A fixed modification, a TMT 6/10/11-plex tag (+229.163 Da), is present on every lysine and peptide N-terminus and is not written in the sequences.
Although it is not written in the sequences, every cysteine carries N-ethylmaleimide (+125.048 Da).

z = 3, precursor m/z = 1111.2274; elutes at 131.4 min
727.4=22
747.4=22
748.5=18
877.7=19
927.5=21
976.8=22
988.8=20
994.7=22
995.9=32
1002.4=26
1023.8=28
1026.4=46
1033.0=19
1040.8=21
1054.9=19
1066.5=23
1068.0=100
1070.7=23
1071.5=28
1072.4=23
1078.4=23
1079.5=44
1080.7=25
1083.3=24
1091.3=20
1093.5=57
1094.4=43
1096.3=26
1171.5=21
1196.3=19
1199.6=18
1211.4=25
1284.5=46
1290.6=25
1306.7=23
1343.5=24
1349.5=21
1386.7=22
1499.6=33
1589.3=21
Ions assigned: {"b4": 747.4, "b16^2+": 1070.7, "b8": 1071.5, "b8 iso1": 1072.4, "y8": 1093.5, "y8 iso1": 1094.4, "b20^2+": 1284.5, "y10": 1306.7, "b21^2+": 1349.5}
Proposed peptides: {"QIFEPGLGMEHCDTLNVSLQMGSNK": "90%"}
Mass error: +4.5 ppm
Share of listed intensity explained: 26%
Bonds covered: 7 of 24
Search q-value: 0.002
Source protein: Calponin-1 (Cnn1, Q08091)
Protein's organism: Mus musculus
Neutral mass: 3330.660 Da
Order not shown by the fragments: Q1-E4, P5-G8, M9-L15, S18-Q20, G22-K25

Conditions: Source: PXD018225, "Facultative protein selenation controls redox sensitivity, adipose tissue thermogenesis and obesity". Species sampled: Mus musculus. Cleaved with trypsin. Note that the data were acquired on LTQ Orbitrap Velos with CID fragmentation. Fragment masses are of low resolution, good to about 0.5 m/z.